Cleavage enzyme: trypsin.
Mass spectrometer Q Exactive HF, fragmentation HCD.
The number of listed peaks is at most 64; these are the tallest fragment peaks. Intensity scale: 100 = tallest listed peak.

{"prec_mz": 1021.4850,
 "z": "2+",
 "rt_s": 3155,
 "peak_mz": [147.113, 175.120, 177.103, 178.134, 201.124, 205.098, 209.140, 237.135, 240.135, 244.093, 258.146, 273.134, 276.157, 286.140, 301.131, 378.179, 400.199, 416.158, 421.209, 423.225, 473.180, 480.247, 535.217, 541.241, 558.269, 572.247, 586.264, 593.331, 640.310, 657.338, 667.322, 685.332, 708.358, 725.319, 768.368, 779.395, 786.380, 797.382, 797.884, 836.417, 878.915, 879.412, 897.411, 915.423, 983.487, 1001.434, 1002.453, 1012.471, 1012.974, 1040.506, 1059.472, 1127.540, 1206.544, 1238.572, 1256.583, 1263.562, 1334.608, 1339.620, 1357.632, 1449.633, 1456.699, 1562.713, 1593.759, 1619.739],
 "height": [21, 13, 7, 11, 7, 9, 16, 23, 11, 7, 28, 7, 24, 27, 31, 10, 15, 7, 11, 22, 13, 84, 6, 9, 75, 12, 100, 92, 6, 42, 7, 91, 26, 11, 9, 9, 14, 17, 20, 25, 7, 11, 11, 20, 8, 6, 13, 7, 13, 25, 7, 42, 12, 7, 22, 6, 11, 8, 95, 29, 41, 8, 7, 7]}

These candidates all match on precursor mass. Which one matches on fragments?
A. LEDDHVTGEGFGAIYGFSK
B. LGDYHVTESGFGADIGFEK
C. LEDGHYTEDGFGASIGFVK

(B)
b and y ions matched to peaks: 3 for A, 31 for B and 1 for C.

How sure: 0.99
Matched peaks:
ion	m/z
y1	147.113
int GF-CO	177.103
int VT	201.124
int GF	205.098
int HV-CO	209.140
int HV	237.135
int GAD	244.093
a3	258.146
int YH-CO	273.134
y2	276.157
b3	286.140
int YH	301.131
int YHV	400.199
int DYH	416.158
y3	423.225
int GDYH	473.180
y4	480.247
a5	558.269
b5	586.264
y5	593.331
a6	657.338
b6-H2O	667.322
b6	685.332
y6	708.358
b14++	725.319
b7-H2O	768.368
y7	779.395
b7	786.380
y15++	797.382
y15++ iso1	797.884
y8	836.417
y16++	878.915
y16++ iso1	879.412
b8-H2O	897.411
b8	915.423
y9	983.487
b9	1002.453
parent-H2O++	1012.471
parent-NH3++	1012.974
y10	1040.506
b10	1059.472
y11	1127.540
b11	1206.544
y12-H2O	1238.572
y12	1256.583
b12	1263.562
b13	1334.608
y13-H2O	1339.620
y13	1357.632
b14	1449.633
y14	1456.699
b15	1562.713
y15	1593.759
b16	1619.739